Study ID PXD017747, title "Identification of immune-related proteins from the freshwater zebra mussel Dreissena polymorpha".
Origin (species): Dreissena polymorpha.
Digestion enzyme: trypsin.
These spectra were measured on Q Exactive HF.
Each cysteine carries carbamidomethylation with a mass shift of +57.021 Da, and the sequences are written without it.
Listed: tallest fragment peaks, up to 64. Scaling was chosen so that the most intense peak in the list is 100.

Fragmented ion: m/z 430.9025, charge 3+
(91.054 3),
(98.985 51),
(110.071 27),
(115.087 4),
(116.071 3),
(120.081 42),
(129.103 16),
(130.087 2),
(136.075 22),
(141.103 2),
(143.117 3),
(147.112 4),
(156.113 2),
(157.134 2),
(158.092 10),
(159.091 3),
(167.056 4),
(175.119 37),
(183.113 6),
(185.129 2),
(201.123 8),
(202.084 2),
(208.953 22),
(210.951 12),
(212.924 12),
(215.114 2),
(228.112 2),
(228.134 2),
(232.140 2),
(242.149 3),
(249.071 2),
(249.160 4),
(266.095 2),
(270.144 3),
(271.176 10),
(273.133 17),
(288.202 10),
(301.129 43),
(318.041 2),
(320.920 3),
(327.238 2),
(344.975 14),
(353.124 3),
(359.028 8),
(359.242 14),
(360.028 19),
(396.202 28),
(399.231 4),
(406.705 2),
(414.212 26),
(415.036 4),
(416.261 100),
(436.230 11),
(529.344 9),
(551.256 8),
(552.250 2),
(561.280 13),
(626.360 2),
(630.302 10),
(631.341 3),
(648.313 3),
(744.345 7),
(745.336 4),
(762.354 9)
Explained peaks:
- 110.071: imm. H
- 120.081: imm. F
- 136.075: imm. Y
- 157.134: internal AI-CO
- 158.092: y(1)-NH3
- 175.119: y(1)
- 185.129: internal AI
- 202.084: internal SN
- 228.134: internal NI
- 242.149: internal IGA
- 271.176: y(2)-NH3
- 273.133: a(2)
- 288.202: y(2)
- 301.129: b(2)
- 359.242: y(3)
- 396.202: b(3)-H2O
- 399.231: y(4)-NH3
- 414.212: b(3)
- 416.261: y(4)
- 529.344: y(5)
- 561.280: b(4)
- 626.360: y(6)-NH3
- 630.302: b(5)-H2O
- 648.313: b(5)
- 744.345: b(6)-H2O
- 762.354: b(6)
Peptide: HYIFSNIGAIR
Confidence: 99%
PTMs: none | Molecular formula: C60H91N17O15 | Calculated monoisotopic mass: 1289.6881 Da | Precursor error: -1.8 ppm | Bonds covered: 9 of 10 | Order not shown by the fragments: H1-Y2